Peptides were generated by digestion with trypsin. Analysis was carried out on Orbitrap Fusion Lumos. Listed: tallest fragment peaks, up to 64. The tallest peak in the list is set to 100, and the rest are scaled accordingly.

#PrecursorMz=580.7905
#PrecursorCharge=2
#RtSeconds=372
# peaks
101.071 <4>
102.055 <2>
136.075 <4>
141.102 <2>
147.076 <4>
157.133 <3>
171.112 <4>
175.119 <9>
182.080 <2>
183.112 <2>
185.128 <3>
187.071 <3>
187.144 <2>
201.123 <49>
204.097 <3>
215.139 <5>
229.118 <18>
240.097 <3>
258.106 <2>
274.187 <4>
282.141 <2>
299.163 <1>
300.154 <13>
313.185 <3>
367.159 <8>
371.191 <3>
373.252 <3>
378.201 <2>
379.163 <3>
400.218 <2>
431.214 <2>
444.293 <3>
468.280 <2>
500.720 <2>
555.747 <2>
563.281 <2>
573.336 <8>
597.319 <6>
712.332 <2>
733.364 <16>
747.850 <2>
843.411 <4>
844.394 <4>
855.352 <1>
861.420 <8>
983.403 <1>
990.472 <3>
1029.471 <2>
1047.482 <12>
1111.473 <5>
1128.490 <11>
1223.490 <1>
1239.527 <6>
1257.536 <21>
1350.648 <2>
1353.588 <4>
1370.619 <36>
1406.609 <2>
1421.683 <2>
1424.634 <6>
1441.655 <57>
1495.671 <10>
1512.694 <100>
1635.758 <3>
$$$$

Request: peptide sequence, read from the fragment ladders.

The precursor, m/z 580.7905 with charge state 2+, has neutral mass 1159.566 Da.

y series, C-terminal residue first, counted from water plus a proton (19.018):
y1 175.119: +156.101 = R
y2 274.187: +99.068 = V
y3 373.252: +99.065 = V
y4 444.293: +71.041 = A
y5 573.336: +129.043 = E
y6 733.364: +160.028 = C(+57.02)
y7 861.420: +128.056 = Q
y8 990.472: +129.052 = E
y9 1047.482: +57.010 = G
Difference between MH+ and the last y ion: 113.09 = L/I

Starting from a proton (1.007), the b series reads from the N-terminus:
b2 171.112: +170.105 = a gap (could be A + V, or G + L/I, in either order)
b3 300.154: +129.042 = E

The spectrum is assigned to LGEQC[+57.0215]EAVVR, calculated mass 1159.566 Da. Telling L from I takes more than these masses.

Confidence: firm, 99%
Annotated peaks: 733.364 y(6), 300.154 b(3), 1047.482 y(9), 175.119 y(1), 861.420 y(7), 573.336 y(5), 274.187 y(2), 844.394 y(7)-NH3, 843.411 y(7)-H2O, 101.071 immonium Q, 171.112 b(2), 444.293 y(4), 990.472 y(8), 373.252 y(3), 282.141 b(3)-H2O, 102.055 immonium E, 431.214 y(7)++, 1029.471 y(9)-H2O
Probable second peptide in the scan: DLAALEQQC[+57.0215]DEHRR [z=3] - 229.118 b(2), 371.191 b(4), 468.280 y(3), 597.319 y(4), 1128.490 y(8), 1257.536 y(9), 1370.619 y(10), 1441.655 y(11), 1512.694 y(12)